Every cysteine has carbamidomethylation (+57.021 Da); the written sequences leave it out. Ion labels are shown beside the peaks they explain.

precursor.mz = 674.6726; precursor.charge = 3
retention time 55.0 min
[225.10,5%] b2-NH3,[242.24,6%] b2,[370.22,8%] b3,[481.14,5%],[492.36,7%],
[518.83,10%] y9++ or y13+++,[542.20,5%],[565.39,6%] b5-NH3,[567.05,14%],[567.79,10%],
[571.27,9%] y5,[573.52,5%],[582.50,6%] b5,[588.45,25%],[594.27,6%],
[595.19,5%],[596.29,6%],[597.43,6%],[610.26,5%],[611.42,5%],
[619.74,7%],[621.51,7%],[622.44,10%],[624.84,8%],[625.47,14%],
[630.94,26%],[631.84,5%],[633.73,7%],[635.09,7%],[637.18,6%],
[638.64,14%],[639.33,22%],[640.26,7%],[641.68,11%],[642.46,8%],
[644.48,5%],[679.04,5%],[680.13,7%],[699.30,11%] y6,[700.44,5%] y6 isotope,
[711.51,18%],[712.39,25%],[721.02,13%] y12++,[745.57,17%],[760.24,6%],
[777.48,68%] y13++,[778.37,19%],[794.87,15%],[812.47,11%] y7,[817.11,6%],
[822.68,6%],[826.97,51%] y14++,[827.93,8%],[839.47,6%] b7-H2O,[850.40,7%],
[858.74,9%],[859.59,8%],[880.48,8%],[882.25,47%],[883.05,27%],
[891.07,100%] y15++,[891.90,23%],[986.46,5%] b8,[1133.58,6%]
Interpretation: LQQVLQM[Oxidation]ESHIQSTSDR[Label:13C(6)] [0.99]
Modified residues: oxidation on M7 and a heavy SILAC label on R17
Chemical formula: C76[13C]6H138N26O31S
Precursor mass error: +0.8 ppm
Matched intensity: 38%
Backbone bonds with an ion: 8 of 16
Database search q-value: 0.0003
Protein: Importin subunit beta-1 (KPNB1, Q14974)
Protein's organism: Homo sapiens
Residues whose order the peaks leave open: L1-Q2, Q6-E8, S9-H10, S13-R17

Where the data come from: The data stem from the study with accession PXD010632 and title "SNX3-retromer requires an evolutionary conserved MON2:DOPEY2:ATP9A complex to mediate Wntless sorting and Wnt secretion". Organism of origin: Homo sapiens. Conditions of this sample: strain: RPE-1; material: cell lysate; extract: GFP nanotrap immunoprecipitation; silac channels: GFP (light), GFP-SNX3 (medium), GFP-SNX12 (heavy). The proteins underwent trypsin digestion. Instrument used: LTQ Orbitrap Velos. Fragmentation used: CID. Fragment tolerance: 0.5 m/z.